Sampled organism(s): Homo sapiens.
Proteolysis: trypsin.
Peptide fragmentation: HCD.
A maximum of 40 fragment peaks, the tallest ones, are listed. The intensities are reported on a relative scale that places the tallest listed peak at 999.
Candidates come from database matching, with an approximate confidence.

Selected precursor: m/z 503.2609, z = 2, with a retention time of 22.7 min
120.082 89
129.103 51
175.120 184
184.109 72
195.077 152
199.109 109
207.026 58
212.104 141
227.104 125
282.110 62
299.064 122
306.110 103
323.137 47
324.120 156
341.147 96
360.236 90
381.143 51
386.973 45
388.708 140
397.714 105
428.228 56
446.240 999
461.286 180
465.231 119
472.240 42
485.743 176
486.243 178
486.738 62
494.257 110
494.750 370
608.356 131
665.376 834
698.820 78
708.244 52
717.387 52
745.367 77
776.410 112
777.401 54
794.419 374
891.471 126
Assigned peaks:
y1 +R 175.120
y3 +GK 360.236
y4 +T 461.286
y5 +F 608.356
y6 +G 665.376
y7 +E 794.419
y7++ 397.714
y8 +P 891.471
y8++ 446.240
b2 +NP 212.104
b3 +E 341.147
y7-H2O 776.410
y7-H2O++ 388.708
b2-NH3 195.077
b3-H2O 323.137
b3-NH3 324.120
b4-NH3 381.143
a2 184.109
parent-H2O++ 494.257
parent-NH3++ 494.750
PE-CO internal 199.109
PE internal 227.104
Imm-F 120.082
Assignment: NPEGFTGKR
Est. probability: 99%
Modifications: none | Source protein: Flavin-containing monooxygenase 5 (FMO5, P49326) | Location: 179-187 | Species: Homo sapiens | Measured neutral mass: 1004.507 Da | Residues the ladder does not order: G7-K8